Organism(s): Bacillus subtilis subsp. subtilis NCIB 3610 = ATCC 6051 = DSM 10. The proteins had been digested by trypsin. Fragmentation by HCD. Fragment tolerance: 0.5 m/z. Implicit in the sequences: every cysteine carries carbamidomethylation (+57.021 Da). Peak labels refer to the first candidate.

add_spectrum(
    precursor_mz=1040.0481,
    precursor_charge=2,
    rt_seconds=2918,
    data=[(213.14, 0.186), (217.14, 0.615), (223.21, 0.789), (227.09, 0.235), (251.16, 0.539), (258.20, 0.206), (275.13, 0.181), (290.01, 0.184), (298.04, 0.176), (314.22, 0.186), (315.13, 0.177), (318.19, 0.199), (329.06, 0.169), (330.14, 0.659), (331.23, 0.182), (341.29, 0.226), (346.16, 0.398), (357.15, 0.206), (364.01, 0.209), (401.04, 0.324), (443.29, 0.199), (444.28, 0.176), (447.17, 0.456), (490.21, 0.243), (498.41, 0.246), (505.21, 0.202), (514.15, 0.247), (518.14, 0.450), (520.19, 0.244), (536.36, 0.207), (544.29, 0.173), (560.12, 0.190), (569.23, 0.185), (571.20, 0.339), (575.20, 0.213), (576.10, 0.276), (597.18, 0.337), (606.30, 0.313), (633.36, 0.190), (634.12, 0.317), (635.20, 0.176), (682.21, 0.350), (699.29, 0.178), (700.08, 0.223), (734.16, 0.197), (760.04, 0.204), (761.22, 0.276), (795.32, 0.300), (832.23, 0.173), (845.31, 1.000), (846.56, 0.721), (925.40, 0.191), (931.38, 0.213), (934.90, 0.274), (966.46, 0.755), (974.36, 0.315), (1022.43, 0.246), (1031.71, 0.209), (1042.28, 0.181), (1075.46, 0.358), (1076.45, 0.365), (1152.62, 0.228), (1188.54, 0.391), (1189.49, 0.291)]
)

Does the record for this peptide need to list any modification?
None to report.

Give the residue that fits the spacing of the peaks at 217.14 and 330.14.
The match is leucine or isoleucine (L/I): gap 113.00, residue mass 113.08.

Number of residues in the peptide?
Residues: 19.

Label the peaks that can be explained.
275.13 -> y2+ | 505.21 -> y4+ | 845.31 -> y8+ | 974.36 -> y9+ | 1075.46 -> y10+ | 1188.54 -> y11+ | 217.14 -> b2+ | 330.14 -> b3+ | 443.29 -> b4+ | 514.15 -> b5+ | 597.18 -> b6-H2O+ | 1189.49 -> y11+ isotope

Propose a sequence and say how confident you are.
SELLATYLLTEPGADTEKK
Confidence in the match: confident

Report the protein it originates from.
2,3-diketo-5-methylthiopentyl-1-phosphate enolase (mtnW, O31666), residues 2 to 20.

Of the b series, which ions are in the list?
b2, b3, b4 and b5.

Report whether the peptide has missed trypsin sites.
It contains 1, located after K18.